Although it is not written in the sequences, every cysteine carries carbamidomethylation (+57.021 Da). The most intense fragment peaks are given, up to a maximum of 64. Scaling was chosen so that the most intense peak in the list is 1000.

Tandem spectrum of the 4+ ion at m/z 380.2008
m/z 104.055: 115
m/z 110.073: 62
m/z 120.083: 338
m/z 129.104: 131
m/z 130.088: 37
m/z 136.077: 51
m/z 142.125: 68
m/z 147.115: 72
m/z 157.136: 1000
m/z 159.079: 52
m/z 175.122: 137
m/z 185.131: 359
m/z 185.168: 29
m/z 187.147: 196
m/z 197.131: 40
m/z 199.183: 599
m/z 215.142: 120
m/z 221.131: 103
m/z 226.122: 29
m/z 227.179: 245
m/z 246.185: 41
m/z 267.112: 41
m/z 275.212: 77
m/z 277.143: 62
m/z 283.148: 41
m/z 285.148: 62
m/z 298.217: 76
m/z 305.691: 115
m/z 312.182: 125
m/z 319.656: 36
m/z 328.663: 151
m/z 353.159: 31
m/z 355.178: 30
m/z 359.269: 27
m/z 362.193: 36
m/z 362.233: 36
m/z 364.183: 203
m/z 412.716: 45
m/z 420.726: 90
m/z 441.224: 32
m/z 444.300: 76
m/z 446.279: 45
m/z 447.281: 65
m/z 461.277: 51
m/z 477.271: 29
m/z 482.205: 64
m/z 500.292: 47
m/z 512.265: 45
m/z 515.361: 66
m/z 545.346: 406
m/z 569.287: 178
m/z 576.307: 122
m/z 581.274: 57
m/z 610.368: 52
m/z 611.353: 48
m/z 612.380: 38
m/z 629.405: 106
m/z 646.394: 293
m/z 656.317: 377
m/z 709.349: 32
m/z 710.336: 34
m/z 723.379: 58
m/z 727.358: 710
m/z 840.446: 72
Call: SQHEVLTFDADKK
Certainty: probable
Modified residues: none
Elemental formula: C66H104N18O23
Precursor error: +14.4 ppm
Cleavages seen: 9 of 12
Protein: FAD-dependent oxidoreductase (RAK27_10280, A0AAW9K4C9)
Order taken from the database: S1-H3, A10-D11
Annotation: {"F immonium": 120.08, "y1-H2O": 129.10, "y5": 576.31, "y2": 275.21, "y1": 147.12, "b4": 482.21, "H immonium": 110.07, "y6": 723.38, "b5": 581.27, "y4": 461.28, "y7++": 412.72, "y1-NH3": 130.09, "y6++": 362.19, "b3": 353.16}
Probably co-isolated: AIIIASGAEHR, 3+, precursor 379.89. Ions: y1 175.12, b2 185.13, b3 298.22, y2 312.18, y3 441.22, y4 512.27, y5 569.29, y6 656.32, y7 727.36, y8 840.45

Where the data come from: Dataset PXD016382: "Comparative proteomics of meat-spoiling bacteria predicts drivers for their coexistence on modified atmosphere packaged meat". Sample conditions: material: bacterial cells; medium: meat simulation medium; time: exponential growth phase. Digestion was done with trypsin. Fragmentation: HCD; instrument: Q Exactive HF-X.